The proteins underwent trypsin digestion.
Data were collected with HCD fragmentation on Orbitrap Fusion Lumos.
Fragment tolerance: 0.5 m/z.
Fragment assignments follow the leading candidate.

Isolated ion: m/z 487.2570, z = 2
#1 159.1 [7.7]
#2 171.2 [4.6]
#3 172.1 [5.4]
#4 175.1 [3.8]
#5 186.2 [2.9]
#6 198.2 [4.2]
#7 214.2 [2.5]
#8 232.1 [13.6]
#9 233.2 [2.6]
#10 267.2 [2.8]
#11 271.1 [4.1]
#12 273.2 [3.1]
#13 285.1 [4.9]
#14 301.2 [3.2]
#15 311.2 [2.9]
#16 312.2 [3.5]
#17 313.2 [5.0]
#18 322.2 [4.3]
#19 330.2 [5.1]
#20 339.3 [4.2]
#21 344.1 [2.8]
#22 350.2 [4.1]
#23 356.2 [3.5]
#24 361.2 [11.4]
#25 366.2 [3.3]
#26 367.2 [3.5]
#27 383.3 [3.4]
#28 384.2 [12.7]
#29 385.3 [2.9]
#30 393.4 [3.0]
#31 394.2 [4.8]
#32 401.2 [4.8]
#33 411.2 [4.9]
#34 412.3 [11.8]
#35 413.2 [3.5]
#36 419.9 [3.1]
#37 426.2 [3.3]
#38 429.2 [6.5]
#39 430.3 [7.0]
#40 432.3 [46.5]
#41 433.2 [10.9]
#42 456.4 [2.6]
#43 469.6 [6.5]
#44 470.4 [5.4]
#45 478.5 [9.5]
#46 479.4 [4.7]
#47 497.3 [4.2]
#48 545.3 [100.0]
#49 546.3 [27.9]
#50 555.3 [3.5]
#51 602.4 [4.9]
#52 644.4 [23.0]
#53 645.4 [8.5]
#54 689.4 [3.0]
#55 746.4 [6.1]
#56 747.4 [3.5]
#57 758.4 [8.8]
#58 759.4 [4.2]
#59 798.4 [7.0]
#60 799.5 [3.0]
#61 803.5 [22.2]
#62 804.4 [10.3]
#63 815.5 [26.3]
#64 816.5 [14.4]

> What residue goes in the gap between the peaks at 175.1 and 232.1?
A difference of 57.0 is observed; it matches glycine (G), residue mass 57.0.

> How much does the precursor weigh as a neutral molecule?
Applying (m/z − 1.00728) × 2 yields 972.499 Da.

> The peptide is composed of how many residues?
10 residues long.

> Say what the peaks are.
mz,ion
545.3,y5
432.3,y4
546.3,y5 M+1
815.5,y8
644.4,y6
816.5,y8 M+1
232.1,y2
412.3,b5-NH3
361.2,y3
433.2,y4 M+1
478.5,prec-H2O++
758.4,y7
645.4,y6 M+1
159.1,b2
798.4,y8-NH3
429.2,b5
330.2,b4
313.2,b4-NH3
411.2,b5-H2O
401.2,a5
198.2,b3-H2O
759.4,y7 M+1
175.1,y1
413.2,b5-NH3 M+1
312.2,b4-H2O
214.2,y2-H2O

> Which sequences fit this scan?
* GTGNVLAEGR - 0.99